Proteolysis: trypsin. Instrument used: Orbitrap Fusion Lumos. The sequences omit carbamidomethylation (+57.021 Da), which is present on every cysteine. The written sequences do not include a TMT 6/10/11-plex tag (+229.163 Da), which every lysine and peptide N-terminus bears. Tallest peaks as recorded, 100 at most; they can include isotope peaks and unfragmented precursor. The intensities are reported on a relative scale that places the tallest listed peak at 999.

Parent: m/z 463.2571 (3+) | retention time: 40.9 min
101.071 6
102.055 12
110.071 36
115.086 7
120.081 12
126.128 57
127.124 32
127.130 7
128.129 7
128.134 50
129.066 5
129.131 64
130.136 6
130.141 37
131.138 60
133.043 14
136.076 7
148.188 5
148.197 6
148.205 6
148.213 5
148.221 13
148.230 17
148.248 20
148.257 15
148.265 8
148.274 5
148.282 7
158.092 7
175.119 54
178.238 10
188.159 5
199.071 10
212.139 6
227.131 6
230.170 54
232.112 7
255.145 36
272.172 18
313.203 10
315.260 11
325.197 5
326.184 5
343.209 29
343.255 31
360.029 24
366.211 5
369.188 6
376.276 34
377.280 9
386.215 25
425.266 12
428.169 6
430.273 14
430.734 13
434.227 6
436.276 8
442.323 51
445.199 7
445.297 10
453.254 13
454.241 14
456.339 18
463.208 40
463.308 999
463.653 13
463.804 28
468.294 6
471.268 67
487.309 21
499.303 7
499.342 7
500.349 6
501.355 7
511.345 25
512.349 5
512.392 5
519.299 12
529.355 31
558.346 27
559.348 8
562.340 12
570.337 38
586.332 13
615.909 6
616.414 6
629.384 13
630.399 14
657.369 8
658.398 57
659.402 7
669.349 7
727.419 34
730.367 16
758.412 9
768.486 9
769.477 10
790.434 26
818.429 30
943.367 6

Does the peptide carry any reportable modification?
No, none to report.

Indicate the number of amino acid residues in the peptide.
Length: 10 residues.

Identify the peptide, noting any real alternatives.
{"LVSECVQAPR": 0.99}

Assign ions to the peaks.
101.07 (imm Q); 102.06 (imm E); 126.13 (reporter ion); 127.12 (reporter ion); 127.13 (reporter ion); 128.13 (reporter ion); 128.13 (reporter ion); 129.13 (reporter ion); 130.14 (reporter ion); 130.14 (reporter ion); 131.14 (reporter ion); 133.04 (imm C(cam)); 158.09 (y1-NH3); 175.12 (y1); 230.17 (intact tag); 255.15 (y2-NH3); 272.17 (y2); 315.26 (a1); 325.20 (y3-H2O); 326.18 (y3-NH3); 343.21 (y3); 343.26 (b1); 442.32 (b2); 453.25 (y4-H2O); 454.24 (y4-NH3); 471.27 (y4); 501.36 (a3); 511.35 (b3-H2O); 512.35 (b3-H2O isotope); 529.36 (b3); 570.34 (y5); 630.40 (a4); 658.40 (b4); 659.40 (b4 isotope); 730.37 (y6); 790.43 (a5); 818.43 (b5)

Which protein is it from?
D-aspartate oxidase (DDO, A0ABI7VYI5), residues 358 to 367.

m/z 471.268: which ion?
mz=471.268; ion=y4; description=the last 4 residues (QAPR), charge 1+

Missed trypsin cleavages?
The peptide contains none.